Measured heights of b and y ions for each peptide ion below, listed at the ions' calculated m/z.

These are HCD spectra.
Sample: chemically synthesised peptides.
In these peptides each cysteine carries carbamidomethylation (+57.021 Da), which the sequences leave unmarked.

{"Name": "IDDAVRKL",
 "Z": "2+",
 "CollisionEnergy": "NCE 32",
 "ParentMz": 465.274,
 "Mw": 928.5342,
 "peaks": {"132.102": [2, "y1"], "229.118": [17, "b2"], "260.197": [2, "y2"], "293.705": [4, "y5^2"], "344.145": [8, "b3"], "351.219": [10, "y6^2"], "408.732": [4, "y7^2"], "415.182": [3, "b4"], "416.298": [5, "y3"], "515.366": [10, "y4"], "586.404": [25, "y5"], "701.430": [100, "y6"], "798.447": [2, "b7"], "816.457": [2, "y7"]}}

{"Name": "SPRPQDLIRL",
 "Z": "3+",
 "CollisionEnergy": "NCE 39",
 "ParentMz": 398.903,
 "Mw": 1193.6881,
 "peaks": {"132.102": [25, "y1"], "171.100": [4, "b3^2"], "288.203": [64, "y2"], "341.193": [23, "b3"], "401.287": [100, "y3"], "427.758": [4, "y7^2"], "505.809": [11, "y8^2"], "514.371": [50, "y4"], "554.335": [23, "y9^2"], "566.305": [4, "b5"], "629.398": [26, "y5"], "681.331": [27, "b6"], "757.457": [13, "y6"], "854.509": [33, "y7"]}}

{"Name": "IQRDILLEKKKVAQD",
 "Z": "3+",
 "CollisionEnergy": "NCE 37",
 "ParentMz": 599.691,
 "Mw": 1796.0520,
 "peaks": {"134.045": [14, "y1"], "242.150": [4, "b2"], "257.143": [13, "b4^2"], "262.103": [12, "y2"], "313.685": [10, "b5^2"], "333.140": [4, "y3"], "344.703": [2, "y6^2"], "370.227": [6, "b6^2"], "398.251": [6, "b3"], "408.751": [6, "y7^2"], "432.209": [2, "y4"], "473.272": [2, "y8^2"], "513.278": [52, "b4"], "529.814": [5, "y9^2"], "555.338": [13, "b9^2"], "560.304": [16, "y5"], "619.385": [10, "b10^2"], "626.362": [88, "b5"], "642.898": [2, "y11^2"], "683.432": [14, "b11^2"], "688.399": [24, "y6"], "732.967": [13, "b12^2"], "739.446": [100, "b6"], "768.485": [13, "b13^2"], "816.494": [15, "y7"], "832.515": [3, "b14^2"], "852.530": [33, "b7"], "945.536": [11, "y8"], "981.573": [34, "b8"], "1058.620": [6, "y9"], "1109.668": [11, "b9"], "1237.763": [3, "b10"]}}

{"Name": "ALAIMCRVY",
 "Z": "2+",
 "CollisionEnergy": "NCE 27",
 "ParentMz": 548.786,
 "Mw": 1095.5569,
 "peaks": {"182.081": [11, "y1"], "185.128": [57, "b2"], "256.166": [51, "b3"], "281.150": [2, "y2"], "364.665": [7, "y5^2"], "369.250": [8, "b4"], "408.715": [3, "b7^2"], "421.207": [6, "y6^2"], "437.251": [5, "y3"], "456.725": [4, "y7^2"], "500.290": [1, "b5"], "513.267": [2, "y8^2"], "597.281": [33, "y4"], "660.321": [2, "b6"], "728.322": [100, "y5"], "816.422": [4, "b7"], "841.406": [51, "y6"], "912.443": [85, "y7"], "915.490": [6, "b8"], "1025.527": [1, "y8"]}}

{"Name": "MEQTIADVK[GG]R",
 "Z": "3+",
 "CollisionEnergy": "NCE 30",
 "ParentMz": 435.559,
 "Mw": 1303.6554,
 "peaks": {"175.119": [21, "y1"], "258.666": [6, "y3^2"], "261.090": [25, "b2"], "316.180": [5, "y4^2"], "351.698": [7, "y5^2"], "389.149": [22, "b3"], "417.257": [44, "y2"], "458.764": [1, "y7^2"], "490.197": [41, "b4"], "516.325": [49, "y3"], "587.315": [2, "y9^2"], "603.281": [4, "b5"], "631.352": [81, "y4"], "702.389": [100, "y5"], "815.473": [12, "y6"], "916.521": [9, "y7"]}}

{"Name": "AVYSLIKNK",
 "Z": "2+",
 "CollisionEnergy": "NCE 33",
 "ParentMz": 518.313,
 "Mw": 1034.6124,
 "peaks": {"147.113": [8, "y1"], "171.113": [48, "b2"], "261.156": [28, "y2"], "308.213": [3, "y5^2"], "334.176": [7, "b3"], "351.729": [7, "y6^2"], "389.251": [37, "y3"], "421.208": [5, "b4"], "433.261": [55, "y7^2"], "482.795": [9, "y8^2"], "502.335": [32, "y4"], "534.292": [2, "b5"], "615.419": [31, "y5"], "702.451": [74, "y6"], "865.514": [100, "y7"], "889.514": [2, "b8"], "964.583": [3, "y8"]}}

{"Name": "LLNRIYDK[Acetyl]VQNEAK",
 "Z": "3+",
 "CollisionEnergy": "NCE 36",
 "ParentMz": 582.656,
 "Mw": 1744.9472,
 "peaks": {"147.113": [38, "y1"], "218.150": [60, "y2"], "227.175": [18, "b2"], "249.163": [10, "b4^2"], "347.193": [19, "y3"], "461.235": [47, "y4"], "497.319": [46, "b4"], "529.803": [3, "b8^2"], "589.294": [61, "y5"], "610.404": [17, "b5"], "688.362": [51, "y6"], "703.375": [4, "y11^2"], "760.397": [71, "y12^2"], "773.467": [14, "b6"], "816.939": [52, "y13^2"], "858.468": [24, "y7"], "888.494": [100, "b7"], "973.495": [15, "y8"], "1058.599": [34, "b8"], "1136.558": [8, "y9"], "1157.668": [3, "b9"]}}

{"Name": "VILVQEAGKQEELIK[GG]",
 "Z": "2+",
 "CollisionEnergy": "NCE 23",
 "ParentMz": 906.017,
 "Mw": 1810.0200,
 "peaks": {"213.160": [8, "b2"], "261.156": [100, "y1"], "326.244": [18, "b3"], "374.240": [41, "y2"], "425.312": [9, "b4"], "487.324": [13, "y3"], "553.371": [5, "b5"], "598.338": [3, "b11^2"], "616.366": [8, "y4"], "662.859": [23, "b12^2"], "682.413": [8, "b6"], "693.865": [4, "y11^2"], "719.401": [25, "b13^2"], "743.399": [13, "y12^2"], "745.409": [3, "y5"], "753.451": [12, "b7"], "775.943": [6, "b14^2"], "799.941": [19, "y13^2"], "810.472": [5, "b8"], "856.483": [4, "y14^2"], "873.468": [4, "y6"], "938.567": [4, "b9"], "1001.563": [5, "y7"], "1058.584": [17, "y8"], "1066.625": [5, "b10"], "1129.621": [16, "y9"], "1195.668": [8, "b11"], "1258.664": [13, "y10"], "1324.711": [19, "b12"], "1386.722": [17, "y11"], "1437.795": [35, "b13"], "1485.791": [5, "y12"], "1550.879": [61, "b14"]}}